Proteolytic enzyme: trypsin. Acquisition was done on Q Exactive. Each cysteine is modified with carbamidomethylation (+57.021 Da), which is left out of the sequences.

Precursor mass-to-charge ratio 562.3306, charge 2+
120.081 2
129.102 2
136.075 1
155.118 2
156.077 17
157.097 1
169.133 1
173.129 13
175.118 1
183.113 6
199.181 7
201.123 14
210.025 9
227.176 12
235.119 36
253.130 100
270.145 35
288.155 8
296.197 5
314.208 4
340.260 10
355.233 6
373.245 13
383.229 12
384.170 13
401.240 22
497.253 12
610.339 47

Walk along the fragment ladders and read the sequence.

The precursor m/z of 562.3306 at charge 2+ translates to a neutral mass of 1122.647 Da.

y series | from C-terminus | start H2O + H+ (19.018):
y1 156.077: +137.059 = H
y2 253.130: +97.053 = P
y3 384.170: +131.040 = M
y4 497.253: +113.083 = L/I
y5 610.339: +113.086 = L/I
Spacing between the final y ion and MH+: 513.31 = a gap that this step does not resolve

Start at 1.007 (a proton) and follow the b series from the N-terminus:
b2 201.123: +200.116 = possibly L/I + S, or T + V (order not shown)
b3 288.155: +87.032 = S
b4 401.240: +113.085 = L/I

The complement of y 610.339 lies 113.08 from b 401.240: L/I

Reading, N- to C-terminus: (200.116 Da)SLLLLMPH (unresolved stretches are given as masses). L is written for L/I.

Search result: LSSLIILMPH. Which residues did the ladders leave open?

The gap of 200.116 is LS, calculated 200.116.
Whole peptide: calculated 1122.647 Da, measured 1122.647.

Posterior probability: 0.99
Assignments:
m/z 253.13: y2
m/z 610.34: y5
m/z 235.12: y2-H2O
m/z 270.15: b3-H2O
m/z 401.24: b4
m/z 156.08: y1
m/z 201.12: b2
m/z 173.13: a2
m/z 384.17: y3
m/z 373.25: a4
m/z 227.18: int LI
m/z 383.23: b4-H2O
m/z 497.25: y4
m/z 340.26: int LII
m/z 288.16: b3
m/z 199.18: int LI-CO
m/z 183.11: b2-H2O
m/z 296.20: int SLI-H2O
m/z 314.21: int SLI